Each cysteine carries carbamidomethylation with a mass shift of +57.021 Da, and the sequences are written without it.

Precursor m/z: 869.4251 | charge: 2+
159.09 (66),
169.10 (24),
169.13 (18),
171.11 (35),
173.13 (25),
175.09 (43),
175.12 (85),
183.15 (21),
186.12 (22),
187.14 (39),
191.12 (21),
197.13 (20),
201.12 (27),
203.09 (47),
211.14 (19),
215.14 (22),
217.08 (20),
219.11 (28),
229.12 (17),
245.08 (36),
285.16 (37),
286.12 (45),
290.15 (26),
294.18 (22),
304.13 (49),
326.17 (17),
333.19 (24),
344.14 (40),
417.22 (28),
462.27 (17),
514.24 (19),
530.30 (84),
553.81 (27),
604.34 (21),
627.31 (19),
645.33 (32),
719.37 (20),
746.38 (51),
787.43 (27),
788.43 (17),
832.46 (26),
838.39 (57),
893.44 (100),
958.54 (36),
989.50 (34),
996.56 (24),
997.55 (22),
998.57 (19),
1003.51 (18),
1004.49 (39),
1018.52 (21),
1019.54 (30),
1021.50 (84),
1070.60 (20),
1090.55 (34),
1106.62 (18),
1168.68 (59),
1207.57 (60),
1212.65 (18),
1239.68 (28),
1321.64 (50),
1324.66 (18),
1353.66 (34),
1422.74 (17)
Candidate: AMTLNWQFTDLNQR (99%)
PTMs: none
Explained intensity: 40%
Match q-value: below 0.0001
Protein: Linear primary-alkylsulfatase (Rmet_2149, Q1LLE8)
Position in protein: 560-573
Species: Cupriavidus metallidurans
Measured neutral mass: 1736.836 Da
Order taken from the database: A1-M2, L4-W6, L11-Q13
Assigned peaks: 159.09 (W immonium), 175.09 (a2), 175.12 (y1), 187.14 (internal TL-28), 197.13 (internal TL-18), 201.12 (internal DL-28), 203.09 (b2), 215.14 (internal TL), 217.08 (internal TD), 229.12 (internal DL), 286.12 (b3-18), 304.13 (b3), 514.24 (b5-17), 530.30 (y4), 645.33 (y5), 746.38 (y6), 893.44 (y7), 1021.50 (y8)
Probable co-eluting peptide: AFAAVAGDRPIAVYITSDGNAIVGTR (3+), giving 219.11 (b2), 290.15 (b3), 333.19 (y3), 989.50 (y10), 1239.68 (b13)

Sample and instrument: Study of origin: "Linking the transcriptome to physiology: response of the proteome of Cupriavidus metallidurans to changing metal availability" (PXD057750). Organism: Cupriavidus metallidurans CH34. Sample conditions: medium: Tris-buffered mineral salt medium with sodium gluconate. Digestion of the proteins employed trypsin. Instrument and fragmentation method: Orbitrap Exploris 480, HCD.